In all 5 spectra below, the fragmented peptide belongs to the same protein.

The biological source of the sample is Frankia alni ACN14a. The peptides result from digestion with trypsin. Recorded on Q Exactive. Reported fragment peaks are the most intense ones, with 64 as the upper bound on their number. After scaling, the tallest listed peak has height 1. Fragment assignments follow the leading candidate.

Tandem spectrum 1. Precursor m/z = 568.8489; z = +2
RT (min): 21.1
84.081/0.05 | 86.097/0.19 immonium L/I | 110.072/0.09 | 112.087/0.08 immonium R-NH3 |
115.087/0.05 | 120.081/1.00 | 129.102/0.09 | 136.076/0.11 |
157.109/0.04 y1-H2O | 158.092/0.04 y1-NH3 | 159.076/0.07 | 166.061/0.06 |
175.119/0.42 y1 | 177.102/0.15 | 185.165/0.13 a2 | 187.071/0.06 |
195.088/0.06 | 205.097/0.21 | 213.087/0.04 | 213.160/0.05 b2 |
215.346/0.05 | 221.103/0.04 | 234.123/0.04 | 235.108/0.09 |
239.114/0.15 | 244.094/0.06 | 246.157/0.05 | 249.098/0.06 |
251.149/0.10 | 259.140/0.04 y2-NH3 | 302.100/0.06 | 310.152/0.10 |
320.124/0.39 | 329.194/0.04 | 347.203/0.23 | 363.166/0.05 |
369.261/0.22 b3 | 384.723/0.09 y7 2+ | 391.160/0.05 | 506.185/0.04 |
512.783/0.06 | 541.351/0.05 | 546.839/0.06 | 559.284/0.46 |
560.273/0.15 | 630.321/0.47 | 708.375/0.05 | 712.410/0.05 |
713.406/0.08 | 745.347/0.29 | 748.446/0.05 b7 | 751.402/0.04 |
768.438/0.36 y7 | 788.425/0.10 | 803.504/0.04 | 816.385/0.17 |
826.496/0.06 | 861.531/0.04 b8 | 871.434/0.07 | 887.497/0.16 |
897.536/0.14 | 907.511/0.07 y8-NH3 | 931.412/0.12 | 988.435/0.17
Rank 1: LVRPGPQITR 0.99
Probable co-eluting peptide: FGDADAPDTAR (2+, m/z 568.25): 205.10: b2 | 246.16: y2 | 320.12: b3 | 347.20: y3 | 391.16: b4 | 506.19: b5 | 559.28: y5 | 630.32: y6 | 745.35: y7 | 816.39: y8 | 931.41: y9 | 988.44: y10

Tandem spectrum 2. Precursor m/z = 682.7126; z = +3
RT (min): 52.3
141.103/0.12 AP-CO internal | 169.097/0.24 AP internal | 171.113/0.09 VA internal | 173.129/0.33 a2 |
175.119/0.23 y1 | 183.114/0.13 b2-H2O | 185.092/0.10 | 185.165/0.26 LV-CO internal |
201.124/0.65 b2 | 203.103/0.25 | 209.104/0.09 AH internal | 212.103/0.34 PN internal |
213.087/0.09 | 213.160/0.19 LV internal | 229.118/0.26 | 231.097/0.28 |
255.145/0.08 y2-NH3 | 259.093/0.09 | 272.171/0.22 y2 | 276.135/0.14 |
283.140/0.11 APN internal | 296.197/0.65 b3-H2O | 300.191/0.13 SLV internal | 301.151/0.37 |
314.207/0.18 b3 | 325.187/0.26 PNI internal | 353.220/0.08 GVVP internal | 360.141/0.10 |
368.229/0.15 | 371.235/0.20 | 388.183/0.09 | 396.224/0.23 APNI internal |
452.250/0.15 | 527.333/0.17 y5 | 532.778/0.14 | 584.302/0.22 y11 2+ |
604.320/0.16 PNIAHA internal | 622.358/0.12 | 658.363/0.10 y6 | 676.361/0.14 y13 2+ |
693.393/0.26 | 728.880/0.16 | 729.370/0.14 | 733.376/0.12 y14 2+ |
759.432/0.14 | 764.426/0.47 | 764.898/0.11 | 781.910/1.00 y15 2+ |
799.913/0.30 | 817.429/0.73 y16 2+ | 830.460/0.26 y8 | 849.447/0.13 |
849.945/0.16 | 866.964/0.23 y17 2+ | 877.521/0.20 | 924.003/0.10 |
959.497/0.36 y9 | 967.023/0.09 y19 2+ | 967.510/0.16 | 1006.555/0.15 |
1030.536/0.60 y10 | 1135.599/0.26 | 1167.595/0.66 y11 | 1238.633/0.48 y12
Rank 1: LSLVAPNIAHAEATMGVVPR 0.99

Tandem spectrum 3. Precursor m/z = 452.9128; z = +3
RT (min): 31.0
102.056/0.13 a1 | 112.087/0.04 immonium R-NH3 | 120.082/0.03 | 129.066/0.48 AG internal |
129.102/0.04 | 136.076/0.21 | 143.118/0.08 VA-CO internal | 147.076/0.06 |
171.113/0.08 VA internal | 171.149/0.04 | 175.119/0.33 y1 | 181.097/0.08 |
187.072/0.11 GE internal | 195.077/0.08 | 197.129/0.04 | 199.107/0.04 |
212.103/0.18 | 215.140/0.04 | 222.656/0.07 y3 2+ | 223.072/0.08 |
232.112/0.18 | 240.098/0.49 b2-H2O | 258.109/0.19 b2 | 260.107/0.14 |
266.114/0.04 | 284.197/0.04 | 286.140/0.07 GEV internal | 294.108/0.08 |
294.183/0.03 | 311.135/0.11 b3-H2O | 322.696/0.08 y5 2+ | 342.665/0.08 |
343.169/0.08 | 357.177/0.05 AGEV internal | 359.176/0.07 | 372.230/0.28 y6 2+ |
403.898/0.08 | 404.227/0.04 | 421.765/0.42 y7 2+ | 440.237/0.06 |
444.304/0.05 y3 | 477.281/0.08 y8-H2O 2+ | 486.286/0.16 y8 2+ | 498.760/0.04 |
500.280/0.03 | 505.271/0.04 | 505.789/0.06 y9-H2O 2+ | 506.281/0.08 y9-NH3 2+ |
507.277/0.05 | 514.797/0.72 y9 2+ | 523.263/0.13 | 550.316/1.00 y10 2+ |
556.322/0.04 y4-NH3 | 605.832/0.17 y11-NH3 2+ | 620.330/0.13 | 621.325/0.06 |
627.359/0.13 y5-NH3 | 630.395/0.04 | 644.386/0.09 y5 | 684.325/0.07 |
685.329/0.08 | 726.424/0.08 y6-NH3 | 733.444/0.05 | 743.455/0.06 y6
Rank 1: EQAGEVVAELRR 0.99

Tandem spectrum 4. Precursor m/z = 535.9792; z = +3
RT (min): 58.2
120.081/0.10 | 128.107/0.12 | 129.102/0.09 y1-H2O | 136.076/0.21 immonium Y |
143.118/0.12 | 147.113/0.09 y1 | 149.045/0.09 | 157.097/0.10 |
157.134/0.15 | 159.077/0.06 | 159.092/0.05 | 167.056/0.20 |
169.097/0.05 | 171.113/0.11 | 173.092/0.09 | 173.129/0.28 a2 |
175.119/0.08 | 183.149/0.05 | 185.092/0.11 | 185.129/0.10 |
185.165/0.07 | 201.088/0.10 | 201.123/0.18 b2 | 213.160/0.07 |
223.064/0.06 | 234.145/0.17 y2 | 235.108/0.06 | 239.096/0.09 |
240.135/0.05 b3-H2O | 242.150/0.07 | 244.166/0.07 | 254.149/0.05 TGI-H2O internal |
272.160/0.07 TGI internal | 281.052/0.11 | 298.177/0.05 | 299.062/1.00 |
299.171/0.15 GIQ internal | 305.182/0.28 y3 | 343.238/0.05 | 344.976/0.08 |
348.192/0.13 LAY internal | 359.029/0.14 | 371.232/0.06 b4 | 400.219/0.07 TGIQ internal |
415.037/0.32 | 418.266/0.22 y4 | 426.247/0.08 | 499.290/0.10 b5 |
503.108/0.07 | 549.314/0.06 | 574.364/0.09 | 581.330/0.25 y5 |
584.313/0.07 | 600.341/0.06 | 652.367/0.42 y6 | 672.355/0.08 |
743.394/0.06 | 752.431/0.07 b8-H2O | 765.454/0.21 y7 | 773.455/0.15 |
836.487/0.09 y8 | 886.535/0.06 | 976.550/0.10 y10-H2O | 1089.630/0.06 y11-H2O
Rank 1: VTGIQLGTALAYLASK 0.99

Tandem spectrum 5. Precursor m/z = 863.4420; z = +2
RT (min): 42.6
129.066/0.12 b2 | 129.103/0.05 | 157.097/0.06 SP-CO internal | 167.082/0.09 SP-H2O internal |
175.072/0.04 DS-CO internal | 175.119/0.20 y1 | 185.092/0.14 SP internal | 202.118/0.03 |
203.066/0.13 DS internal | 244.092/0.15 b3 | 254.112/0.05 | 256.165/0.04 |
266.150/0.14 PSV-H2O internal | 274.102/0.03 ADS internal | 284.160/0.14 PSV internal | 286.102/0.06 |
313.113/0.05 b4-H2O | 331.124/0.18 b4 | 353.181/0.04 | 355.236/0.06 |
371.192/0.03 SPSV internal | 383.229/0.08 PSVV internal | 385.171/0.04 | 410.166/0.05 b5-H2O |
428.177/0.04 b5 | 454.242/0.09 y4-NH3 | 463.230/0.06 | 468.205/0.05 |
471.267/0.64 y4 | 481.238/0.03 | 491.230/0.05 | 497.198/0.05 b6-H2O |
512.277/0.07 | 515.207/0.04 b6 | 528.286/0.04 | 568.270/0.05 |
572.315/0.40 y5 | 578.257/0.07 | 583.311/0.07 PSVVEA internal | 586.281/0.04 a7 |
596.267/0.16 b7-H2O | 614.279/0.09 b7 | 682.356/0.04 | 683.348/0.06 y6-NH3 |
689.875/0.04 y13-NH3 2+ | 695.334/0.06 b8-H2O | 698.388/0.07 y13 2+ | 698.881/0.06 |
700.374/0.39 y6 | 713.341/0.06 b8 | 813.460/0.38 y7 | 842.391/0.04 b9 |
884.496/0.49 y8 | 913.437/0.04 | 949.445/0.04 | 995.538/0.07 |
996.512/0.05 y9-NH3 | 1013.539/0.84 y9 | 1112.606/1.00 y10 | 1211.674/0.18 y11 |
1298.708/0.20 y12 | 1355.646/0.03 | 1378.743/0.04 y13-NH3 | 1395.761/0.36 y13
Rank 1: GADSPSVVEALQTPAQR 0.99

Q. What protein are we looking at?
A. Coenzyme F420 biosynthesis-associated protein (FRAAL6586, Q0RBH7).

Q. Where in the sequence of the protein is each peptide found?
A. LVRPGPQITR (18-27), EQAGEVVAELRR (28-39), VTGIQLGTALAYLASK (106-121), LSLVAPNIAHAEATMGVVPR (151-170), GADSPSVVEALQTPAQR (234-250).

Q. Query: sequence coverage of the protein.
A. Coverage by residue: 75 of 370 (20%).